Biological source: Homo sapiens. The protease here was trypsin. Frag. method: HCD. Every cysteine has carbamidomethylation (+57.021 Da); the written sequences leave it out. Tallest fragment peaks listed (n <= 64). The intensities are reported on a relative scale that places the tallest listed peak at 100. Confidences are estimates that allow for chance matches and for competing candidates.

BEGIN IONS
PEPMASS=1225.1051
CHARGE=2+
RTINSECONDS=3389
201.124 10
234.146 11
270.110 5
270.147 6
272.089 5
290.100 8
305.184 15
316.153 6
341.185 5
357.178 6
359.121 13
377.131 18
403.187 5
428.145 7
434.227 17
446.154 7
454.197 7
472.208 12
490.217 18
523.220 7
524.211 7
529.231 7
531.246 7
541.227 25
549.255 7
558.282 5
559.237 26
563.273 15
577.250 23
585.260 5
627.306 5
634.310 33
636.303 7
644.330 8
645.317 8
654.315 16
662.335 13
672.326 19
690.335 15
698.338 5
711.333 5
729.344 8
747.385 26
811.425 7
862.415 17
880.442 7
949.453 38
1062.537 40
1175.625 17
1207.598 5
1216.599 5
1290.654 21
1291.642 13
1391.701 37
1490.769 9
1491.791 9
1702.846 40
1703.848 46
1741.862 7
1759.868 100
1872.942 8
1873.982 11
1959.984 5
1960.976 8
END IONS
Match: LSSSDSIGPDVTDILSDIAEEASK, 99%
PTMs: none
Molecular formula: C102H169N25O44
Calculated monoisotopic mass: 2448.1755 Da
Matched intensity: 79%
Cleavages seen: 18 of 23
Source protein: Mediator of RNA polymerase II transcription subunit 1 (MED1, Q15648)
Location: 769-792
Species: Homo sapiens
Fragment assignments:
mz,ion
201.124,b2
234.146,y2
270.110,int GPD
270.147,b3-18
272.089,int SSD-18
290.100,int SSD
305.184,y3
316.153,int DSI
357.178,b4-18
377.131,int SSSD
403.187,int SDSI
434.227,y4
472.208,b5-18
490.217,b5
549.255,a6
559.237,b6-18
563.273,y5
577.250,b6
634.310,y6
662.335,a7
672.326,b7-18
690.335,b7
729.344,b8-18
747.385,y7
862.415,y8
880.442,y17^2
949.453,y9
1062.537,y10
1175.625,y11
1216.599,parent-17^2
1290.654,y12
1391.701,y13
1490.769,y14
1702.846,y16
1703.848,y16+i
1741.862,y17-18
1759.868,y17
1872.942,y18
1959.984,y19
1960.976,y19+i